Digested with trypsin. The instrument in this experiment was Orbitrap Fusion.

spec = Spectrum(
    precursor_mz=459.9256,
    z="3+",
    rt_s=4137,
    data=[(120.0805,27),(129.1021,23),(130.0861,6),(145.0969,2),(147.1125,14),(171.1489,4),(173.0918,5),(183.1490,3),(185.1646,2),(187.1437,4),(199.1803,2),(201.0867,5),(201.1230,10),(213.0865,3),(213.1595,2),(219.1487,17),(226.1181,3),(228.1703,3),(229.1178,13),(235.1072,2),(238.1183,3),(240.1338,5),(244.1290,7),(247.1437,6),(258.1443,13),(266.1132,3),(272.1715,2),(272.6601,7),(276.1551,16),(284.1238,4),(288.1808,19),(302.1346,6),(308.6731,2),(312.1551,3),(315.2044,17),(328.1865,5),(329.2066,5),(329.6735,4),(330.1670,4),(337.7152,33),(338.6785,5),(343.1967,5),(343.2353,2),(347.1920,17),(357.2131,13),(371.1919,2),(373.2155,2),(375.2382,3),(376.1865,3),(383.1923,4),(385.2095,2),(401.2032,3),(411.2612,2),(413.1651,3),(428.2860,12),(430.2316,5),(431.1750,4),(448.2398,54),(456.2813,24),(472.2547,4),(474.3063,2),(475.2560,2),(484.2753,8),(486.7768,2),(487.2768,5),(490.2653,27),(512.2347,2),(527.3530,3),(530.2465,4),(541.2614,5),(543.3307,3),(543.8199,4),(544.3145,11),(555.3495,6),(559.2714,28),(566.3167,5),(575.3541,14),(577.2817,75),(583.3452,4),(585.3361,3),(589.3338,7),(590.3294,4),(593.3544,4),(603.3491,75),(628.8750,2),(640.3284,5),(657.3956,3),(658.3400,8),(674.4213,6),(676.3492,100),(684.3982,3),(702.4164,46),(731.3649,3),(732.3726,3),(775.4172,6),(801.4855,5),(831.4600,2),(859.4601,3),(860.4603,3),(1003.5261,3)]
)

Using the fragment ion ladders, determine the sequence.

The precursor is at m/z 459.9256, its charge is 3+, and its neutral mass is 1376.755 Da.

The y ions, taken from the C-terminus, build up from water plus a proton (19.018):
y1 147.1125: +128.0947 = K
y2 276.1551: +129.0426 = E
y3 347.1920: +71.0369 = A
y4 448.2398: +101.0478 = T
y5 577.2817: +129.0419 = E
y6 676.3492: +99.0675 = V
y7 775.4172: +99.0680 = V
y9 1003.5261: +228.1089 = a gap consistent with D + L/I, or E + V, or M + P
Whole peptide (MH+) minus the last y ion: 374.24 = a gap, left open

Starting from a proton (1.007), the b series reads from the N-terminus:
b2 247.1437: +246.1364 = a gap consistent with F + V
b3 375.2382: +128.0945 = K
b4 490.2653: +115.0271 = D
b5 603.3491: +113.0838 = L/I
b6 702.4164: +99.0673 = V
b7 801.4855: +99.0691 = V

Partial sequence: [gap 246.1364]KDLVVETAEK. Any L could be I.

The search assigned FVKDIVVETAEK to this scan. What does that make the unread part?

246.1364: FV, 246.137 by calculation
The whole peptide comes to 1376.755 Da, against 1376.755 measured.

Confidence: 0.99
Interpreted peaks:
m/z 676.3492: y6
m/z 603.3491: b5
m/z 577.2817: y5
m/z 448.2398: y4
m/z 702.4164: b6
m/z 559.2714: y5-H2O
m/z 490.2653: b4
m/z 120.0805: Imm-F
m/z 456.2813: int. VKDI
m/z 129.1021: y1-H2O
m/z 347.1920: y3
m/z 219.1487: a2
m/z 276.1551: y2
m/z 147.1125: y1
m/z 575.3541: a5
m/z 258.1443: y2-H2O
m/z 357.2131: int. KDI
m/z 229.1178: int. DI
m/z 201.1230: int. DI-CO
m/z 658.3400: y6-H2O
m/z 244.1290: int. KD
m/z 247.1437: b2
m/z 302.1346: int. ETA
m/z 674.4213: a6
m/z 775.4172: y7
m/z 130.0861: y1-NH3
m/z 566.3167: y10(2+)
m/z 338.6785: y6(2+)
m/z 343.1967: b6-NH3(2+)
m/z 801.4855: b7
m/z 328.1865: int. DIV
m/z 430.2316: y4-H2O
m/z 173.0918: int. TA
m/z 201.0867: int. AE
m/z 472.2547: b4-H2O
m/z 284.1238: int. ETA-H2O
m/z 330.1670: y3-NH3
m/z 431.1750: int. ETAE
m/z 329.6735: y6-H2O(2+)
m/z 585.3361: b5-H2O
m/z 401.2032: int. VETA
m/z 1003.5261: y9
m/z 375.2382: b3
m/z 228.1703: int. VK
m/z 185.1646: int. IV-CO
m/z 145.0969: int. TA-CO
m/z 213.1595: int. IV